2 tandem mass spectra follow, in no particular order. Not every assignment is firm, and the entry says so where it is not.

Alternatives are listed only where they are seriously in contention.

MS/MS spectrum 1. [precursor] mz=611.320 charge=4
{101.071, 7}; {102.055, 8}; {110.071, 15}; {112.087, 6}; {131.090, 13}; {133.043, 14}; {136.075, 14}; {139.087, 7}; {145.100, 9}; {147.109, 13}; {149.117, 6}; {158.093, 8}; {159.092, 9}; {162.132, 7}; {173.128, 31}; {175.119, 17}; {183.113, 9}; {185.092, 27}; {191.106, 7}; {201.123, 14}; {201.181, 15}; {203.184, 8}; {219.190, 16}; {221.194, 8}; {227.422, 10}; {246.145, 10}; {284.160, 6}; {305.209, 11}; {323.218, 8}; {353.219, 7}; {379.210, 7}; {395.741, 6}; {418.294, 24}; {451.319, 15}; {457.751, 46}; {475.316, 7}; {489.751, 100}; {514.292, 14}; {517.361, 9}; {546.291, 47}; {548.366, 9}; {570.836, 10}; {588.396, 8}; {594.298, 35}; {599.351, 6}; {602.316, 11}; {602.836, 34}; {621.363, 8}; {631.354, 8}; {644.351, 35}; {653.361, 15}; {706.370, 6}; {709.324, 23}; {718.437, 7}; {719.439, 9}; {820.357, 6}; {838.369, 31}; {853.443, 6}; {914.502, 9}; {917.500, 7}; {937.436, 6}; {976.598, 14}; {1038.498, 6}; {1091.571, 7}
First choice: [+304.2054]-M[+15.9949]RPASDILTVTVEN[+0.9840]SQGFR - likely, 80% or [+304.2054]-MRP[+15.9949]ASDILTVTVEN[+0.9840]SQGFR - long shot, 20%
Too few site-determining ions to place the modification firmly.
From protein: Uncharacterized protein (LOC102189753, A0A452FKE5)
Fragment matches for the first candidate: 101.07 (Imm-Q), 102.06 (Imm-E), 112.09 (Imm-R-NH3), 158.09 (y_1-NH3), 173.13 (int. TV-CO), 175.12 (y_1), 183.11 (int. TV-H2O), 201.12 (int. TV), 379.21 (y_3), 489.75 (b_6 2+), 546.29 (b_7 2+), 594.30 (y_5), 602.84 (b_8 2+), 644.35 (b_9-H2O 2+), 653.36 (b_9 2+), 709.32 (y_6), 820.36 (y_7-H2O), 838.37 (y_7), 914.50 (b_6-CH4SO), 937.44 (y_8), 1038.50 (y_9), 1091.57 (b_7)

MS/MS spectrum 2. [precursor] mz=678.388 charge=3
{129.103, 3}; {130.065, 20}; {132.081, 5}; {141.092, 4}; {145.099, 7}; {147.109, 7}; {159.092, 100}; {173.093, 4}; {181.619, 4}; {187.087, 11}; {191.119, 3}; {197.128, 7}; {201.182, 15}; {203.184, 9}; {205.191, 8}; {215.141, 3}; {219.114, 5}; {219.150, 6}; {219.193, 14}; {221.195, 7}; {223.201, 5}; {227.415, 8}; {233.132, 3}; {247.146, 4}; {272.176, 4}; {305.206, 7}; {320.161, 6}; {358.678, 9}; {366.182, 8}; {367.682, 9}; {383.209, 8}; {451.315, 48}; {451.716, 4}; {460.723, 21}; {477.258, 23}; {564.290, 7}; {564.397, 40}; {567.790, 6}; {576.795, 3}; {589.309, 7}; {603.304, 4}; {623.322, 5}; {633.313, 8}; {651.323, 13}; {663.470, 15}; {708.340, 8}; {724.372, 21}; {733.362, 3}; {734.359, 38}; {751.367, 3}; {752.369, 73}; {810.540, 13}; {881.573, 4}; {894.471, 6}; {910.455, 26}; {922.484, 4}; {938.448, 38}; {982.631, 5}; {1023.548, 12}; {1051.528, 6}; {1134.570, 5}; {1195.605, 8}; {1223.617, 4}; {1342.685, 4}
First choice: [+304.2054]-D[+57.0215]SSTWLTAFVLK[+304.2054] - very likely, 90%
Mods: an iTRAQ 8-plex tag on the N-terminus, carbamidomethylation on D1 and an iTRAQ 8-plex tag on K12; Backbone bonds with an ion: 11 of 11; From protein: Uncharacterized protein (LOC102189753, A0A452FKE5)
Fragment matches: 159.09 (Imm-W), 173.09 (int. TA), 191.12 (int. AF-CO), 219.11 (int. AF), 320.16 (int. TAF), 451.32 (y_1), 477.26 (b_1), 564.29 (b_2), 564.40 (y_2), 623.32 (a_3), 633.31 (b_3-H2O), 651.32 (b_3), 663.47 (y_3), 724.37 (a_4), 734.36 (b_4-H2O), 752.37 (b_4), 810.54 (y_4), 881.57 (y_5), 910.46 (a_5), 938.45 (b_5), 982.63 (y_6), 1051.53 (b_6), 1134.57 (b_7-H2O), 1223.62 (b_8)

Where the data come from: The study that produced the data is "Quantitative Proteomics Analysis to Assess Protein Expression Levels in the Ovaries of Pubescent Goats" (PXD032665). The sample material stems from Capra hircus. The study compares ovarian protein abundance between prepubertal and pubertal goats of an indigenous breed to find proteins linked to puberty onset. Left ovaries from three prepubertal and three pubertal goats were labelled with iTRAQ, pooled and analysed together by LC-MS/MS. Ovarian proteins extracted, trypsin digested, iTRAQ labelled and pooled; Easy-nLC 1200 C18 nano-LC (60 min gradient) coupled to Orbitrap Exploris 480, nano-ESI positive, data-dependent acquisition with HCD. Sample details: strain: Anhui white goat; material: ovary; itraq mix: prepubertal and pubertal ovaries. The enzyme used for digestion was trypsin.